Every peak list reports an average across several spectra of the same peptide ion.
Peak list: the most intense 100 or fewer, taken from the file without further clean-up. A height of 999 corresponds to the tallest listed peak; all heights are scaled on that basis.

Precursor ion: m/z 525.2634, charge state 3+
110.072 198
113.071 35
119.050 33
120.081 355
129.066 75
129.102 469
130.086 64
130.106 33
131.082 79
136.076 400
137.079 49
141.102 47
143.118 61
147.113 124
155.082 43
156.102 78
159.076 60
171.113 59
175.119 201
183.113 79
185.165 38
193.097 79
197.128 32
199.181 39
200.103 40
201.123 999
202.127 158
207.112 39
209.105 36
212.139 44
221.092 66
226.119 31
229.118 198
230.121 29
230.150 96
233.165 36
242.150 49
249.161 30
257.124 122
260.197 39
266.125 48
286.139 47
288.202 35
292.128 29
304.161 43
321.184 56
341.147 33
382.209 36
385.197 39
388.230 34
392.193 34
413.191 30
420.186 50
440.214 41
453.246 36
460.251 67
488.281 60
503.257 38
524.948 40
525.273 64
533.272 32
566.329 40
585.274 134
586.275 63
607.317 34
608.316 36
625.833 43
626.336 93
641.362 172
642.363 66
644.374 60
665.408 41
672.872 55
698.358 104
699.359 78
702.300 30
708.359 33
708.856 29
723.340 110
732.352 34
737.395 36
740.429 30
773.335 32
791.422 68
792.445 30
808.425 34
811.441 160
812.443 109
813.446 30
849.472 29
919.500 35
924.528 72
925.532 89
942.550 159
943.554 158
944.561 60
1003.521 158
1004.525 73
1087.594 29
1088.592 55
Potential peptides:
#1 ASFGAHPDFGVALER (99%)
Formula: C71H104N20O21 | Calculated mass: 1572.7685 Da | Share of listed intensity explained: 16% | Bonds covered: 6 of 14 | From protein: Ribosomal protein S12 methylthiotransferase accessory factor YcaO (ycaO, P75838) | Position in protein: 272-286 | Taxon: Escherichia coli | Stretches of unproven order: A1-S2, F3-H6, P7-F9, G10-V11, A12-L13
Assignments:
110.072	immonium H
120.081	immonium F
131.082	a2
159.076	b2
175.119	y1
304.161	y2
488.281	y4
644.374	y6
708.359	y13^2+
708.856	y13^2+ isotope
1003.521	y9
1004.525	y9 isotope

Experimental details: The sample was sourced from Escherichia coli. Fragmentation used: HCD.